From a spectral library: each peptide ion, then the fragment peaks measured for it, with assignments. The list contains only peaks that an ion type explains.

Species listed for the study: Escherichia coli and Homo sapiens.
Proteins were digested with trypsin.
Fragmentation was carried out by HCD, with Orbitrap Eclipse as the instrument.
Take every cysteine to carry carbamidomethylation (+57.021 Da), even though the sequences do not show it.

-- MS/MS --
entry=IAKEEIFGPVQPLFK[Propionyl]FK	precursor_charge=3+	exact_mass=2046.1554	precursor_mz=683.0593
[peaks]
835.507=100.0 [y6]
120.080=54.1 [Imm-F]
888.481=30.2 [b8]
946.542=24.0 [y7-NH3]
129.102=20.4 [y1-H2O]
625.371=19.7 [y4]
478.302=13.2 [y3]
542.333=12.6 [internal PLFK[Propionyl]]
418.257=11.7 [y6^2]
294.181=10.7 [y2]
738.453=10.0 [y5]
325.187=9.9 [internal PVQ]
571.309=9.7 [b5]
1084.602=9.3 [b10]
147.112=8.7 [y1]
963.566=8.3 [y7]
831.460=8.0 [b7]
157.133=7.5 [a2]
382.208=6.8 [internal GPVQ]
Reliability: probable